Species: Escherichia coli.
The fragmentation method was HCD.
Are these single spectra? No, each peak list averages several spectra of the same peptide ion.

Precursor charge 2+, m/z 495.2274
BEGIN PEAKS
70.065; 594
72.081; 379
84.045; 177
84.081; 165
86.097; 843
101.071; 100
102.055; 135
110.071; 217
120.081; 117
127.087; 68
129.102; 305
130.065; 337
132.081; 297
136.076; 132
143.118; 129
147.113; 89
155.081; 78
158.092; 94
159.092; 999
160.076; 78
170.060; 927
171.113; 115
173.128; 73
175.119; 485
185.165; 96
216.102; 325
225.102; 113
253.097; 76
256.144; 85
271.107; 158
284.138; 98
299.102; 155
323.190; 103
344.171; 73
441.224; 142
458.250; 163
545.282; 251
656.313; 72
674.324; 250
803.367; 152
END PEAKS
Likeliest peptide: WEESPWR (prob. 0.99)
Mods: none; Chemical formula: C46H60N12O13; Calculated monoisotopic mass: 988.4403 Da; Explained intensity: 39%; Bond coverage: 5 of 6
Fragment ions: W immonium 159.09; P immonium 70.07; y1+ 175.12; y4+ 545.28; y5+ 674.32; E-H2O immonium 84.05; y3+ 458.25; y6+ 803.37; y3-NH3+ 441.22; E immonium 102.06; y1-NH3+ 158.09; y2-NH3+ 344.17; y5-H2O+ 656.31